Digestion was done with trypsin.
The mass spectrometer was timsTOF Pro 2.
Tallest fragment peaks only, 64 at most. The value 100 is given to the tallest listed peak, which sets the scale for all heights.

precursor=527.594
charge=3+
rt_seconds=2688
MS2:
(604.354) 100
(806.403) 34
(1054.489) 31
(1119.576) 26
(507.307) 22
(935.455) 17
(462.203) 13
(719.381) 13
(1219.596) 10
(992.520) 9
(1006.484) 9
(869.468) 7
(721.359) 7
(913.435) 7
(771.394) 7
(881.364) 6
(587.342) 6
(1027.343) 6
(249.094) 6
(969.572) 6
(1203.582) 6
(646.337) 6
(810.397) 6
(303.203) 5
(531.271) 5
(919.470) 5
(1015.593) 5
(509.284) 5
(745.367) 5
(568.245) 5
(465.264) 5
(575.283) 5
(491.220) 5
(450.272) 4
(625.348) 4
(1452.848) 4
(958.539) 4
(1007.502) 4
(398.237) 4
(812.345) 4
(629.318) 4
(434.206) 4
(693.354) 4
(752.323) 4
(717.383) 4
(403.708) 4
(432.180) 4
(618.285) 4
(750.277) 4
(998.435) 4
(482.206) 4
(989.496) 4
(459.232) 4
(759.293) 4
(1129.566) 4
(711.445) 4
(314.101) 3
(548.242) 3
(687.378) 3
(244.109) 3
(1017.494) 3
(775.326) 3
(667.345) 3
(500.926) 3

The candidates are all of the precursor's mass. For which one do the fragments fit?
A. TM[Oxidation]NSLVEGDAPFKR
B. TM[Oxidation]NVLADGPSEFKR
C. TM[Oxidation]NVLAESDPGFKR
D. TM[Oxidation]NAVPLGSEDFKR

Selected: C, TM[Oxidation]NVLAESDPGFKR.

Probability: 99%
Annotation:
249.094: b_2+
398.237: internal-NVLA
403.708: y_7++
434.206: a_4+
459.232: y_8-H2O++
462.203: b_4+
507.307: y_4+
575.283: b_5+
604.354: y_5+
719.381: y_6+
806.403: y_7+
935.455: y_8+
1006.484: y_9+
1119.576: y_10+